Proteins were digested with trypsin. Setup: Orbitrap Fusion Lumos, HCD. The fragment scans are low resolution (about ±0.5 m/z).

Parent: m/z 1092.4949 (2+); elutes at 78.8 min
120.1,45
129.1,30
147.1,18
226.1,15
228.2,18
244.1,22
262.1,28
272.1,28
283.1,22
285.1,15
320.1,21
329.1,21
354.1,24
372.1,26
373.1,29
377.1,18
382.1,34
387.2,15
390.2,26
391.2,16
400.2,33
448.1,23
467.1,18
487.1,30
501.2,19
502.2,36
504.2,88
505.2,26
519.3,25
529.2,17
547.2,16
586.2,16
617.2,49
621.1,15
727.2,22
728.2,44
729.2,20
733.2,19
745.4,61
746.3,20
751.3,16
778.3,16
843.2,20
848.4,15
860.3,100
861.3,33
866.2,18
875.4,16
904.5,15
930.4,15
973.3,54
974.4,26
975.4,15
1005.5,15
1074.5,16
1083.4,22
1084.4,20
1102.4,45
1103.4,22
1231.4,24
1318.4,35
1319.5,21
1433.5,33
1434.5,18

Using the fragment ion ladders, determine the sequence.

A precursor at m/z 1092.4949 with charge 2+ means a neutral mass of 2182.975 Da.

y series, read from the C-terminus, beginning at water plus a proton (19.018):
y1 147.1: +128.1 = K/Q
y2 262.1: +115.0 = D
y3 390.2: +128.1 = K/Q
y4 504.2: +114.0 = N
y5 617.2: +113.0 = L/I
y6 745.4: +128.2 = K/Q
y7 860.3: +114.9 = D
y8 973.3: +113.0 = L/I
y9 1102.4: +129.1 = E
y10 1231.4: +129.0 = E
y11 1318.4: +87.0 = S
y12 1433.5: +115.1 = D
Gap from the last y ion to MH+: 750.5 = a gap, left open

Starting from a proton (1.007), the b series reads from the N-terminus:
b 228.2: +227.2 = possibly A + R, or K/Q + V, or L/I + N
b 285.1: +56.9 = G
b 400.2: +115.1 = D
b 547.2: +147.0 = F
b 751.3: +204.1 = possibly F + G, or G + M(+15.99)
b 866.2: +114.9 = D

Putting the steps together: <gap 227.2>GDF<gap 204.1>DSEELD(K/Q)LN(K/Q)D(K/Q). This is not a full sequence. L is written for L/I.

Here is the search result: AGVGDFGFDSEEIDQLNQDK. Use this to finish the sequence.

The gap of 227.2 is AGV, calculated 227.127.
The gap of 204.1 is GF, calculated 204.090.
Peptide mass: 2182.965 Da (calculated).

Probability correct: 0.99
Peak assignments:
860.3	y7
504.2	y4
745.4	y6
973.3	y8
617.2	y5
120.1	Imm-F
1102.4	y9
1318.4	y11
382.1	b5-H2O
1433.5	y12
861.3	y7 isotope
400.2	b5
129.1	b2 or y1-H2O
487.1	y4-NH3
373.1	y3-NH3
262.1	y2
390.2	y3
505.2	y4 isotope
974.4	y8 isotope
372.1	a5 or y3-H2O
519.3	a6
1231.4	y10
1103.4	y9 isotope
1083.4	p-H2O++
244.1	y2-H2O
1319.5	y11 isotope
843.2	y7-NH3
746.3	y6 isotope
733.2	b8-H2O
228.2	b3
1434.5	y12 isotope
866.2	b9
147.1	y1
529.2	b6-H2O
547.2	b6
586.2	b7-H2O
751.3	b8
848.4	b9-H2O
285.1	b4